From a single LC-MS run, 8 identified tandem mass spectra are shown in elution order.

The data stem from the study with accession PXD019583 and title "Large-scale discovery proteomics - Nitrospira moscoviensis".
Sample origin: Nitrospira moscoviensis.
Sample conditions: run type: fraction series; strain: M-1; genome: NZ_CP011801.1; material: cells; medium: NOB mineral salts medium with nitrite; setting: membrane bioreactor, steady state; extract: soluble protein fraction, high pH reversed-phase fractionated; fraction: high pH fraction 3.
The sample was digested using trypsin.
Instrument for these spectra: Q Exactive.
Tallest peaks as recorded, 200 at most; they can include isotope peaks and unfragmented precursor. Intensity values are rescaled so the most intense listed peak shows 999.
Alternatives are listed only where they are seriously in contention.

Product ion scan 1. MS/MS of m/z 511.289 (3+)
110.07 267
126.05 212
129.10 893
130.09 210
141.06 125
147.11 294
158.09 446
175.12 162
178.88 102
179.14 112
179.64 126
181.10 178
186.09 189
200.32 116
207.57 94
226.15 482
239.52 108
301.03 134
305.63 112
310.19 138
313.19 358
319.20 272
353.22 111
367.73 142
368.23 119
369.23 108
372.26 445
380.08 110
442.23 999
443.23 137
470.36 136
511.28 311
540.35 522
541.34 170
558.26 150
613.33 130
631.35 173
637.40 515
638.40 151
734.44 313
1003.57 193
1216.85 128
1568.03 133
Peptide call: NANTKPTAPPPAPKK 90%
Elemental formula: C68H114N20O20; Share of listed intensity explained: 44%; Protein: Uncharacterized protein (NITMOv2_1068, A0A0K2G9G8); Position in protein: 60-74; Observed mass: 1530.845 Da
Peak annotations: 129.10 y1-H2O, 540.35 y5, 637.40 y6, 158.09 a2, 372.26 y3, 734.44 y7, 147.11 y1, 319.20 y6(2+), 130.09 y1-NH3, 186.09 b2, 638.40 y6 iso1, 367.73 y7(2+), 368.23 y7(2+) iso1

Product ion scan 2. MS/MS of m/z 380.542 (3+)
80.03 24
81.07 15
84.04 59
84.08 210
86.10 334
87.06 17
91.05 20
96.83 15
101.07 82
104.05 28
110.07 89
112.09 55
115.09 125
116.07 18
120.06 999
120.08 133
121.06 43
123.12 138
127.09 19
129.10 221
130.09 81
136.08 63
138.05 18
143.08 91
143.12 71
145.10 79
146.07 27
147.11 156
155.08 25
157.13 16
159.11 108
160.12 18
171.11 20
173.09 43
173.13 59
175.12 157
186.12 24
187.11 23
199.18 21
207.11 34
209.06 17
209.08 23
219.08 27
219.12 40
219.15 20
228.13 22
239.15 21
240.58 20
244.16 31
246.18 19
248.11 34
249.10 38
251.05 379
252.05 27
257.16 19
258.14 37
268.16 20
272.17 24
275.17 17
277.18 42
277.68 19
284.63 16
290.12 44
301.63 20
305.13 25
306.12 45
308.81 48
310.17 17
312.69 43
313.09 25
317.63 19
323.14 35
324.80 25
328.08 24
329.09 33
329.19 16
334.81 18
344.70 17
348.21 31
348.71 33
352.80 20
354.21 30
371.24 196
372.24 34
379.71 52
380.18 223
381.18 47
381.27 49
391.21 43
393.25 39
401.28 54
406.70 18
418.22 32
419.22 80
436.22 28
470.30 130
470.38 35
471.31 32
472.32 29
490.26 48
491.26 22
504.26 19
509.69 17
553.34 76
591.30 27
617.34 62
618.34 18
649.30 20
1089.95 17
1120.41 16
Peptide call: QHGILTAGSQK 99%
Elemental formula: C48H82N16O16; Share of listed intensity explained: 26%; Protein: DNA-3-methyladenine glycosylase I (NITMOv2_4110, A0A0K2GIQ7); Position in protein: 203-213; Observed mass: 1138.604 Da
Peak annotations: 86.10 immonium L/I, 129.10 y1-H2O, 84.08 immonium K-NH3, 147.11 y1, 110.07 immonium H, 101.07 a1, 130.09 y1-NH3, 419.22 y4, 84.04 immonium Q-NH3, 490.26 y5, 306.12 b3-NH3, 173.09 y3-NH3(2+), 249.10 b2-NH3, 258.14 y2-NH3, 323.14 b3, 248.11 b2-H2O, 418.22 b4-H2O, 436.22 b4, 591.30 y6, 305.13 b3-H2O, 491.26 y5 iso1, 257.16 y2-H2O, 275.17 y2

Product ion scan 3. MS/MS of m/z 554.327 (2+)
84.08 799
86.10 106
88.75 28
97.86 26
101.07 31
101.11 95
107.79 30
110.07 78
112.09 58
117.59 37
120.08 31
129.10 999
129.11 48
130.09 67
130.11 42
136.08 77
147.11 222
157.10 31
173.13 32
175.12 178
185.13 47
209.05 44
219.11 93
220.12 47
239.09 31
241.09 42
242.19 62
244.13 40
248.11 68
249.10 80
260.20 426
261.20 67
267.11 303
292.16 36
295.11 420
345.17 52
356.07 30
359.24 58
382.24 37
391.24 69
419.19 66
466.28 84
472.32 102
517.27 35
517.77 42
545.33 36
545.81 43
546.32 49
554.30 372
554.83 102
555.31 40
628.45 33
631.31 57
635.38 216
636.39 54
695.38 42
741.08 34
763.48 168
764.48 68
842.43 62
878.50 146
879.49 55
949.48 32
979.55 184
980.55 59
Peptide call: KTDKYIIAR 99%
Elemental formula: C50H86N14O14; Share of listed intensity explained: 36%; Protein: Large ribosomal subunit protein uL2 (rplB, A0A0K2GAK5); Position in protein: 264-272; Observed mass: 1106.639 Da
Peak annotations: 84.08 immonium K-NH3, 635.38 y5, 979.55 y8, 175.12 y1, 763.48 y6, 878.50 y7, 86.10 immonium L/I, 472.32 y4, 101.11 a1, 136.08 immonium Y, 764.48 y6 iso1, 980.55 y8 iso1, 359.24 y3, 112.09 immonium R-NH3, 636.39 y5 iso1, 345.17 b3, 546.32 parent-NH3(2+) iso1, 129.11 immonium R, 545.81 parent-NH3(2+), 382.24 y6(2+), 545.33 parent-H2O(2+)

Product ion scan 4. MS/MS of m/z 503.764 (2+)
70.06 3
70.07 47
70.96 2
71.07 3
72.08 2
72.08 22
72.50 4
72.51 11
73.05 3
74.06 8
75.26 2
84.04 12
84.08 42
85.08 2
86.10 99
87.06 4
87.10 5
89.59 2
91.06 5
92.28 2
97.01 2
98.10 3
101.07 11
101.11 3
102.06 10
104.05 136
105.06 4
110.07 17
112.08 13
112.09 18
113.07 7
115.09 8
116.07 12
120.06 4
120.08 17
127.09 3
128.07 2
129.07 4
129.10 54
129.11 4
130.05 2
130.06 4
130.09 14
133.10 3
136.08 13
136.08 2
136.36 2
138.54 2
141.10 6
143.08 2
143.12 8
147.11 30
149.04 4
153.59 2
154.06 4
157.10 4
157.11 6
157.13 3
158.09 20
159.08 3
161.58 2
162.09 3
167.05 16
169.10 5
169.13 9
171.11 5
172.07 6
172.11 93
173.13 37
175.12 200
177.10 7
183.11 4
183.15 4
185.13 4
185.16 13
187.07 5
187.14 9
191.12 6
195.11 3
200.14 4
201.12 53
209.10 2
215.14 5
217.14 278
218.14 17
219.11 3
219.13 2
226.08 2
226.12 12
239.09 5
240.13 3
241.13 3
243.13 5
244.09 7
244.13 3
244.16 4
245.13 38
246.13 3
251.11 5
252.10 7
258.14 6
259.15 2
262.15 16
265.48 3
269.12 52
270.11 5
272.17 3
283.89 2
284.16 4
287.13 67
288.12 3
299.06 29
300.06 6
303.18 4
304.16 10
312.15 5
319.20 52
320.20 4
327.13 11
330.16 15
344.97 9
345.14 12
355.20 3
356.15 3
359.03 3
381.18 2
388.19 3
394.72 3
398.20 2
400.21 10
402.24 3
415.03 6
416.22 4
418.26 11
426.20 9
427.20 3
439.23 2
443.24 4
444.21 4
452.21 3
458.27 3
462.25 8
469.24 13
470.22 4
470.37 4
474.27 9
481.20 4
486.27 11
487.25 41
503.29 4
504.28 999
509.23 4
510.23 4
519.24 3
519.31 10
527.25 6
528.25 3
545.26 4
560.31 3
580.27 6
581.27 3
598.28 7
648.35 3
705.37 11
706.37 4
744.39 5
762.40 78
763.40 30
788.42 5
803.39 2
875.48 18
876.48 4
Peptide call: MLGGETVTAK 99%
Elemental formula: C42H75N11O15S; Share of listed intensity explained: 33%; Protein: DNA repair protein RecN (recN, A0A0K2GA97); Position in protein: 536-545; Observed mass: 1005.513 Da
Peak annotations: 217.14 a2, 104.05 immonium M, 86.10 immonium L/I, 762.40 y8, 129.10 y1-H2O, 201.12 y2-NH3, 319.20 y3, 84.08 immonium K-NH3, 245.13 b2, 147.11 y1, 763.40 y8 iso1, 72.08 immonium V, 875.48 y9, 330.16 int(ETV), 130.09 y1-NH3, 345.14 int(GGET), 84.04 immonium E-H2O, 418.26 y4, 519.31 y5, 102.06 immonium E, 143.12 int(LG-CO), 74.06 immonium T, 244.09 int(GGE), 171.11 int(LG), 187.07 int(GE), 744.39 y8-H2O, 270.11 int(GET-H2O), 87.10 immonium L/I iso1, 312.15 int(ETV-H2O), 200.14 y2-H2O, 105.06 immonium M iso1, 320.20 y3 iso1, 101.11 immonium K, 159.08 int(GE-CO), 246.13 b2 iso1, 288.12 int(GET), 648.35 y6, 226.08 int(GGE-H2O), 85.08 immonium K-NH3 iso1

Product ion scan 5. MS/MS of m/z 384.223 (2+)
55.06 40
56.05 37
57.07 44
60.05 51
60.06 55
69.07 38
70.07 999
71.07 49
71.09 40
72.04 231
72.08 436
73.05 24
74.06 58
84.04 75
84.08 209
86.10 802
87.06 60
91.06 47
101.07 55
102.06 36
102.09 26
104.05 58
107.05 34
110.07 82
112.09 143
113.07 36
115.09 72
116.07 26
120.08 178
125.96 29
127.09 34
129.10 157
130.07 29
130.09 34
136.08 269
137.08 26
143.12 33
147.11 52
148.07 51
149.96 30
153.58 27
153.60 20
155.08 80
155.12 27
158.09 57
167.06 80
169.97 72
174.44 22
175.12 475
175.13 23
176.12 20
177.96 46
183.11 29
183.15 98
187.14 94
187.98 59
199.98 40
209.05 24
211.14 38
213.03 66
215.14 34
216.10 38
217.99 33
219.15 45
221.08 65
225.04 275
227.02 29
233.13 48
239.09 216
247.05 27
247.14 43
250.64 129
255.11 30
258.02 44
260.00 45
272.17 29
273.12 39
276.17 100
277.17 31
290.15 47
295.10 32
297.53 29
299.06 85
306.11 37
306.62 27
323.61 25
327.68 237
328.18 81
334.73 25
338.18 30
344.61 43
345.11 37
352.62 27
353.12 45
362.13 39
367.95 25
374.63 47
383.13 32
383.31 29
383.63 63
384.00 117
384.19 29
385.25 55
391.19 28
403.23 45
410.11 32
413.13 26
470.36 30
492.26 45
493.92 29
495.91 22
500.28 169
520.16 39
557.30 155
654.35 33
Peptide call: LPGPLDR 99%
Elemental formula: C34H58N10O10; Share of listed intensity explained: 39%; Protein: Putative P-loop guanosine triphosphatase, CobW-like (NITMOv2_3444, A0A0K2GFW2); Position in protein: 232-238; Observed mass: 766.431 Da
Peak annotations: 70.07 immonium P, 86.10 immonium L/I, 175.12 y1, 327.68 y6(2+), 500.28 y4, 557.30 y5, 112.09 immonium R-NH3, 250.64 y4(2+), 183.15 a2, 328.18 y6(2+) iso1, 158.09 y1-NH3, 71.07 immonium P iso1, 290.15 y2, 403.23 y3, 273.12 y2-NH3, 211.14 b2, 654.35 y6, 176.12 y1 iso1

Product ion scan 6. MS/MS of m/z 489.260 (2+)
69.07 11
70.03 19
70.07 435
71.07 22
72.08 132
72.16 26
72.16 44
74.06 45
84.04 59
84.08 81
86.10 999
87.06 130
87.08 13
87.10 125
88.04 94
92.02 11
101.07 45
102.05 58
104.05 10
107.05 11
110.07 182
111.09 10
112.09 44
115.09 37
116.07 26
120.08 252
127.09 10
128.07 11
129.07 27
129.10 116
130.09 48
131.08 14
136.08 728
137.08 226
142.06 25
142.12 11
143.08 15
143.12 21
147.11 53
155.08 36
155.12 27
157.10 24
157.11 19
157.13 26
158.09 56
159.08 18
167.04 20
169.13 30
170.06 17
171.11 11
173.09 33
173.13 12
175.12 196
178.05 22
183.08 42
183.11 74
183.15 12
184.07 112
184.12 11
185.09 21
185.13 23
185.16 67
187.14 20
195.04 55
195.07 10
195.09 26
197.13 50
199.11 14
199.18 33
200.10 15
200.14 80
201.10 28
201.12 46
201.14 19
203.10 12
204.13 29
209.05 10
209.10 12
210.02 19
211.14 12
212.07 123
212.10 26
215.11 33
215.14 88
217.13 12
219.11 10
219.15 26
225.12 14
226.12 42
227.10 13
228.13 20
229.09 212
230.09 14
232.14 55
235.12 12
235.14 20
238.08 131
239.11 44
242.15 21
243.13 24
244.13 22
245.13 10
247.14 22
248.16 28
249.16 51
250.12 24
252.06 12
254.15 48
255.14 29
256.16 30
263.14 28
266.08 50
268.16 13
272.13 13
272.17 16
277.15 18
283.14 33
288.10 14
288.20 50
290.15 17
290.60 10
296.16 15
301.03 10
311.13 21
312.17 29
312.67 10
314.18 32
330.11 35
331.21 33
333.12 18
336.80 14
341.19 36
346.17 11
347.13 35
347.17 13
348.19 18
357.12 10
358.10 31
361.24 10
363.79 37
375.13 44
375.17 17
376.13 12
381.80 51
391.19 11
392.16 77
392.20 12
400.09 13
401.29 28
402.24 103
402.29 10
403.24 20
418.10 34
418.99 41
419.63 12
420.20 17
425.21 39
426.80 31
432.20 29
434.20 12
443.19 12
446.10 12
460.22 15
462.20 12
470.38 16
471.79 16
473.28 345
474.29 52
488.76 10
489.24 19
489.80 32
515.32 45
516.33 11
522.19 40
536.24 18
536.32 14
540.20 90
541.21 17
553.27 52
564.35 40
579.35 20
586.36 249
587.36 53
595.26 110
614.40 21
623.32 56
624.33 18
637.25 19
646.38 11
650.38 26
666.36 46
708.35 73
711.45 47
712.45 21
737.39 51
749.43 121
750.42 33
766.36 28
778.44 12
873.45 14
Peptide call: NNYLAAVGR 99%
Elemental formula: C42H68N14O13; Share of listed intensity explained: 44%; Protein: Multidrug efflux system protein (NITMOv2_0022, A0A0K2G680); Position in protein: 212-220; Observed mass: 976.505 Da
Peak annotations: 86.10 immonium L/I, 136.08 immonium Y, 473.28 y5, 586.36 y6, 229.09 b2, 175.12 y1, 72.08 immonium V, 87.06 a1, 87.10 immonium L/I iso1, 212.07 b2-NH3, 749.43 y7, 129.10 int(VG-CO), 402.24 y4, 392.16 b3, 158.09 y1-NH3, 232.14 y2, 587.36 y6 iso1, 474.29 y5 iso1, 249.16 int(YL-CO), 112.09 immonium R-NH3, 375.13 b3-NH3, 115.09 int(AA-CO), 331.21 y3, 215.11 y2-NH3, 314.18 y3-NH3, 256.16 int(LAA), 201.10 a2, 157.13 int(LA-CO), 157.10 int(VG), 185.13 int(LA), 242.15 int(AAV), 143.12 int(AV-CO), 403.24 y4 iso1, 228.13 int(AVG), 157.11 y1-H2O, 277.15 int(YL), 143.08 int(AA), 230.09 b2 iso1, 376.13 b3-NH3 iso1, 391.19 int(NYL), 171.11 int(AV)

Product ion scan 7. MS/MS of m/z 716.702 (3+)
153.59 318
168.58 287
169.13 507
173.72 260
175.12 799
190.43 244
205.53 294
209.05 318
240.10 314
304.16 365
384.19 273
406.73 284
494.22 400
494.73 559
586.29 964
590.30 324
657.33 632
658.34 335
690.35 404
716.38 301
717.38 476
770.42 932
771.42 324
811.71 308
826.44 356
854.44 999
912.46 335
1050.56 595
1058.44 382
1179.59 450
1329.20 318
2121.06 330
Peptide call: DDVARPSLPVEQALANAPER 90%
Elemental formula: C91H150N28O32; Share of listed intensity explained: 53%; Protein: Aspartyl/glutamyl-tRNA(Asn/Gln) amidotransferase subunit C (gatC, A0A0K2GFV1); Position in protein: 64-83; Observed mass: 2147.084 Da
Peak annotations: 854.44 b8, 586.29 y5, 770.42 y7, 175.12 y1, 657.33 y6, 1050.56 b10, 1179.59 b11, 304.16 y2, 826.44 a8, 658.34 y6 iso1, 771.42 y7 iso1, 590.30 b11(2+), 384.19 y3-NH3

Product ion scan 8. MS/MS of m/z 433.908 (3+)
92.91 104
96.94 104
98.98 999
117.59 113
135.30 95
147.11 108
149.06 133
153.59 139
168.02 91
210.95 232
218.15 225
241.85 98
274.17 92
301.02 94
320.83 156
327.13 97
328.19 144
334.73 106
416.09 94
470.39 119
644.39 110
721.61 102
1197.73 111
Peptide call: EGDAIGLVDLVAK 90%
Elemental formula: C57H98N14O20; Share of listed intensity explained: 12%; Protein: Tyrosine--tRNA ligase (tyrS, A0A0K2GCB0); Position in protein: 334-346; Observed mass: 1298.702 Da
Peak annotations: 218.15 y2, 644.39 y6, 147.11 y1